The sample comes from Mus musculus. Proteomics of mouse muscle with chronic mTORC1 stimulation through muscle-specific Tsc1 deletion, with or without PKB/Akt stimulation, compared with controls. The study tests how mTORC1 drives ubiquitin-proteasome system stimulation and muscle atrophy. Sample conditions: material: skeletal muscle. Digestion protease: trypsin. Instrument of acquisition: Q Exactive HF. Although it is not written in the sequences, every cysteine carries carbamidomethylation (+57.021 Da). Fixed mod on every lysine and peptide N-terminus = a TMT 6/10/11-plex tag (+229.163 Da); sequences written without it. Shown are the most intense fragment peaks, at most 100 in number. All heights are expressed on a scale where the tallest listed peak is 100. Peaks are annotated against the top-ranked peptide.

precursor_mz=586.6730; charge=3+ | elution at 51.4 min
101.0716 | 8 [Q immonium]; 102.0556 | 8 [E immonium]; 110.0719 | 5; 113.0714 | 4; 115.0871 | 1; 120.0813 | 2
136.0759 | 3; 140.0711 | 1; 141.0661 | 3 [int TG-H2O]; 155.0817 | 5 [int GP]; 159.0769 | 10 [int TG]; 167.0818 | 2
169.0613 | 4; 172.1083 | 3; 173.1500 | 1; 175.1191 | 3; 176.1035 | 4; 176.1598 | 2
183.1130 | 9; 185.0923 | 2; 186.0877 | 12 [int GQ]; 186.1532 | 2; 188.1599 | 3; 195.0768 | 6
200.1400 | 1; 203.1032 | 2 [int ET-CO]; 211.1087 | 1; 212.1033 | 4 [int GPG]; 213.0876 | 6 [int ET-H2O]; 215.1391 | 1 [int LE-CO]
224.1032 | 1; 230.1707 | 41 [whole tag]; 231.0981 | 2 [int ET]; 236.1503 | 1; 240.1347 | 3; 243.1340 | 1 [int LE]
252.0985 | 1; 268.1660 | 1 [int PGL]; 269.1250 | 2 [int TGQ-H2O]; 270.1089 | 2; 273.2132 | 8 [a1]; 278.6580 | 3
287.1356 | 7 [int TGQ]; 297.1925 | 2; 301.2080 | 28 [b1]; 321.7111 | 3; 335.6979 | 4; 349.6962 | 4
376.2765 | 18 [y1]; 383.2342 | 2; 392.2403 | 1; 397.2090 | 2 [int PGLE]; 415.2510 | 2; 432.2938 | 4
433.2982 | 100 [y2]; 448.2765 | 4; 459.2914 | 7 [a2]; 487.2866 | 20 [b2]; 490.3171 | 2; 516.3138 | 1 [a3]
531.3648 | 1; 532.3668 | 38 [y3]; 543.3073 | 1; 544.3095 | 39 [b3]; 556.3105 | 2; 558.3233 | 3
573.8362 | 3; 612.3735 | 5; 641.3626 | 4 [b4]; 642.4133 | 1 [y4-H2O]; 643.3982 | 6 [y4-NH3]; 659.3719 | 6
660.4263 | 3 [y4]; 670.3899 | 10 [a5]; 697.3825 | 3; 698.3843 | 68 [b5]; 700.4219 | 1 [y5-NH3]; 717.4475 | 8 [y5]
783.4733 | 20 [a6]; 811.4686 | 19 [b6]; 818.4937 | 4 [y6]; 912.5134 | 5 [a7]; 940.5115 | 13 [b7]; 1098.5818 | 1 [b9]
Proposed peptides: {"AWGPGLETGQVGK": "firm"}
Elemental formula: C74[13C]8H130N18[15N]2O22 | Matched intensity: 81% | Protein's organism: Mus musculus | Neutral mass: 1756.997 Da | Residues the ladder does not order: none